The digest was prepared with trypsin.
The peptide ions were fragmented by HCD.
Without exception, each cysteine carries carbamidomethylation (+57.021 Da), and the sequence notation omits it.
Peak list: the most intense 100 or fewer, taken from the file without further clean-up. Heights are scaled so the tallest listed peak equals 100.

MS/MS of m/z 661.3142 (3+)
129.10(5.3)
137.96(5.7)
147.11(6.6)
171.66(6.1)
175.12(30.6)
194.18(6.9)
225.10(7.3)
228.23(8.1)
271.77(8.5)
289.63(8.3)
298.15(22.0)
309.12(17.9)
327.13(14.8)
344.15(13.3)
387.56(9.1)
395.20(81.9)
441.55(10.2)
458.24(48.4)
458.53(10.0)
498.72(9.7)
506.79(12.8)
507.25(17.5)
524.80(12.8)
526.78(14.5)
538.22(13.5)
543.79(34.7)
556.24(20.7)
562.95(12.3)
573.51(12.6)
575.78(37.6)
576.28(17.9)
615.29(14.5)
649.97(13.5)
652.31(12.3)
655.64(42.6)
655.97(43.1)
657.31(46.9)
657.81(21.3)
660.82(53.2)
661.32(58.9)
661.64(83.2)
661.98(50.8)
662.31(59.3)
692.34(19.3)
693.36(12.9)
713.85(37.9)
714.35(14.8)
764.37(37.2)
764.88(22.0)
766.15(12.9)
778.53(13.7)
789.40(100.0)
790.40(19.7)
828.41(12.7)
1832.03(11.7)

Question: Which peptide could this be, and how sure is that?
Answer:
1. [-17.0265]-QSQQTLYHSHPPHPADR (confidence 0.99)

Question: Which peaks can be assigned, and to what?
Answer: 175.12 (y1) | 225.10 (HS internal) | 298.15 (y5 2+) | 309.12 (b3-H2O) | 327.13 (b3) | 344.15 (y3-NH3) | 395.20 (y7 2+) | 458.24 (y4) | 507.25 (y9 2+) | 538.22 (b5-H2O) | 556.24 (b5) | 575.78 (y10 2+) | 576.28 (y10 2+ M+1) | 615.29 (PPHPAD internal) | 655.64 (prec-NH3 3+) | 655.97 (prec-NH3 3+ M+1) | 657.31 (y11 2+) | 657.81 (y11 2+ M+1) | 692.34 (y6) | 713.85 (y12 2+) | 764.37 (y13 2+) | 789.40 (y7) | 790.40 (y7 M+1) | 828.41 (y14 2+)